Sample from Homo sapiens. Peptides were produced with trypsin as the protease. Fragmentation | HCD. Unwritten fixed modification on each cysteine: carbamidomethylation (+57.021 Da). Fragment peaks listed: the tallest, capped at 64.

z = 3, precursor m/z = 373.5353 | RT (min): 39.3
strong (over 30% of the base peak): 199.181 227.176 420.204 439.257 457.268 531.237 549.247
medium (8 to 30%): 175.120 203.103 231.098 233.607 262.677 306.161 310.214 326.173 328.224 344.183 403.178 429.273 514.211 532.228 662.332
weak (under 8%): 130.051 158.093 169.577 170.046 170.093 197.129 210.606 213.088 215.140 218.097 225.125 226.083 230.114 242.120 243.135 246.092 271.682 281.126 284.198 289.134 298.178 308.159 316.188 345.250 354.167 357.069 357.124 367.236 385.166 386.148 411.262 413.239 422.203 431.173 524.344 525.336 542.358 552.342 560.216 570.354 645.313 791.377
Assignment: LITEIENMR
Est. probability: 0.99
Modified residues: none | Elemental formula: C47H83N13O16S | Theoretical neutral mass: 1117.5801 Da | Cleavages seen: 7 of 8 | Protein match: Pre-mRNA-processing factor 39 (PRPF39, Q86UA1) | Position in protein: 302-310 | Taxon: Homo sapiens | Observed mass: 1117.584 Da
Fragment assignments: 158.093 (y1-NH3) | 175.120 (y1) | 197.129 (int(IT-H2O)) | 199.181 (a2) | 203.103 (int(TE-CO)) | 210.606 (y3 2+) | 213.088 (int(TE-H2O)) | 215.140 (int(IT)) | 218.097 (int(NM-CO)) | 225.125 (int(EI-H2O)) | 227.176 (b2) | 231.098 (int(TE)) | 243.135 (int(EI)) | 246.092 (int(NM)) | 289.134 (y2-NH3) | 306.161 (y2) | 310.214 (b3-H2O) | 326.173 (int(ITE-H2O)) | 328.224 (b3) | 344.183 (int(ITE)) | 403.178 (y3-NH3) | 420.204 (y3) | 429.273 (a4) | 439.257 (b4-H2O) | 457.268 (b4) | 531.237 (y4-H2O) | 542.358 (a5) | 549.247 (y4) | 552.342 (b5-H2O) | 570.354 (b5) | 662.332 (y5) | 791.377 (y6)